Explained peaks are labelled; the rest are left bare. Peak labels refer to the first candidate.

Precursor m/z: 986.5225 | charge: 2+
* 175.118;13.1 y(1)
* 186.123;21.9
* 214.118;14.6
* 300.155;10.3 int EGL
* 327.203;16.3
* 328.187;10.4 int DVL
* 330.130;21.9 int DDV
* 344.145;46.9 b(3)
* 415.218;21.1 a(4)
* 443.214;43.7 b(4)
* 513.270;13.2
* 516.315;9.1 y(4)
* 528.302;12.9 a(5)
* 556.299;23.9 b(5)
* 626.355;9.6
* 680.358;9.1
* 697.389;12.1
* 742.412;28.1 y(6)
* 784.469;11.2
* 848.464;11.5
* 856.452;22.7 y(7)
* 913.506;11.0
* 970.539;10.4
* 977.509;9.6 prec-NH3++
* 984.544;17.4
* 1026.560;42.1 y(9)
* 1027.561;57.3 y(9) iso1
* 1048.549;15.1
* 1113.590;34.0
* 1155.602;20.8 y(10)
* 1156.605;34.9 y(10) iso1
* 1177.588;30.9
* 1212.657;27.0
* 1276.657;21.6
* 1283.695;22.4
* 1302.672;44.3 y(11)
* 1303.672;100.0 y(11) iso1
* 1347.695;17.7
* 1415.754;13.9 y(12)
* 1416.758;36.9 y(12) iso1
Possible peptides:
1) LDDVLIFEGLNPEELVR at M+1 85%
Modifications: none; Matched intensity: 66%; Bonds covered: 10 of 16; Order not shown by the fragments: L1-D3, G9-L10, P12-E13, E14-V16

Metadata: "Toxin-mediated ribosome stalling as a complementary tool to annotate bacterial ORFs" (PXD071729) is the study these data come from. The specimen is from Mycobacterium tuberculosis H37Rv. enzyme=trypsin. Instrument | Orbitrap Eclipse.